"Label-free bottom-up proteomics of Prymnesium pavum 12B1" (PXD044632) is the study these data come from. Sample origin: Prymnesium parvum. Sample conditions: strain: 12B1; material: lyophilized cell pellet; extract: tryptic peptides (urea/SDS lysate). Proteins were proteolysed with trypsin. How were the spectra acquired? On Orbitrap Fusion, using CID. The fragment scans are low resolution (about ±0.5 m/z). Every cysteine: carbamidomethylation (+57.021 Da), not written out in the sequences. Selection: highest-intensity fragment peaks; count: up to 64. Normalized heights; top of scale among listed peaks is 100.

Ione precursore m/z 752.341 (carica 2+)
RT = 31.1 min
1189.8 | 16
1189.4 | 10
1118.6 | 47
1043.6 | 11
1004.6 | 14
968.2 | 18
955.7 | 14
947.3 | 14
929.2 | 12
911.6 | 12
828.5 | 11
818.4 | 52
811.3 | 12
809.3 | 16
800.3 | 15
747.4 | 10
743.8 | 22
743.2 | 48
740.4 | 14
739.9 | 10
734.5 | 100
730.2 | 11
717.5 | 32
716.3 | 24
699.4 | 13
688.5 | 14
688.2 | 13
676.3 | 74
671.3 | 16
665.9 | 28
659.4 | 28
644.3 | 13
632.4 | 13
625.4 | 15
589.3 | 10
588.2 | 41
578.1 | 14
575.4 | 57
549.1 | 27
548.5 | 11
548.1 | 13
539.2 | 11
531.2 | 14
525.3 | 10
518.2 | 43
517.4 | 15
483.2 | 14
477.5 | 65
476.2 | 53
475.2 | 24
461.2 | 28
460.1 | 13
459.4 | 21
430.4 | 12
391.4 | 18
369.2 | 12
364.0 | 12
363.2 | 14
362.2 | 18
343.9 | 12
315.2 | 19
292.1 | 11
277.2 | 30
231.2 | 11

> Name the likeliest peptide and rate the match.
VSQANGEAATGPMDR
ID confidence: 0.99

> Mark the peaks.
676.3 is y6, 575.4 is y5, 818.4 is y8, 743.2 is parent-H2O++, 1118.6 is y11, 518.2 is y4, 315.2 is b3, 740.4 is b8-NH3, 947.3 is y9, 1004.6 is y10, 483.2 is b5-NH3, 369.2 is b4-NH3, 811.3 is b9-NH3, 539.2 is b6-H2O, 828.5 is b9, 747.4 is y7